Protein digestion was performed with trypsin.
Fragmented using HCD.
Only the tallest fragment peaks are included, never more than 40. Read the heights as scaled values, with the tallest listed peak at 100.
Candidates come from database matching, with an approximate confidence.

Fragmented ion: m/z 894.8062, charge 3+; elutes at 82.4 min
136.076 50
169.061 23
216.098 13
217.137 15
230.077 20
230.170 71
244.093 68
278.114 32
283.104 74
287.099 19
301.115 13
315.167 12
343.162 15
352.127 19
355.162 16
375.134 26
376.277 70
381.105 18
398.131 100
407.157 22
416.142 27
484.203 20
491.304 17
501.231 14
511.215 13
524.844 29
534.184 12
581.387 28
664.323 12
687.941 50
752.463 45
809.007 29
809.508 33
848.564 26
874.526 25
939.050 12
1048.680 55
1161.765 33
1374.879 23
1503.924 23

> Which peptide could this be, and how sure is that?
EGNDLYNEMIEGGVISLK[TMT6plex]DK[TMT6plex]
Certainty: 99%

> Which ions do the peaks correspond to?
[(398.13, "b4-H2O"), (283.10, "b3-H2O"), (230.17, "intact tag"), (376.28, "y1"), (244.09, "internal NE"), (1048.68, "y5"), (136.08, "imm. Y"), (687.94, "y9^2"), (752.46, "y10^2"), (1161.77, "y6"), (809.51, "y11^2 iso1"), (278.11, "internal YN"), (524.84, "y5^2"), (809.01, "y11^2"), (581.39, "y6^2"), (416.14, "b4"), (375.13, "internal NEM"), (848.56, "y3"), (874.53, "y12^2"), (1374.88, "y9"), (169.06, "b2-H2O"), (1503.92, "y10"), (407.16, "internal YNE"), (230.08, "internal ND"), (287.10, "internal GND"), (491.30, "y2"), (343.16, "internal NDL"), (301.12, "b3"), (511.22, "b5-H2O"), (216.10, "internal NE-CO"), (939.05, "y13^2")]

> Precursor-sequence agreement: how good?
The computed m/z is 894.8069; the error is therefore -0.7 ppm.

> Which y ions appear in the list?
y1, y2, y3, y5, y6, y9, y10, y11, y12 and y13.

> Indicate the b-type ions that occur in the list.
b3 and b4.

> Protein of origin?
ATP synthase subunit beta, mitochondrial (ATPsynbeta, Q05825), residues 219 to 238; the same sequence is also encoded elsewhere (other genes: 1).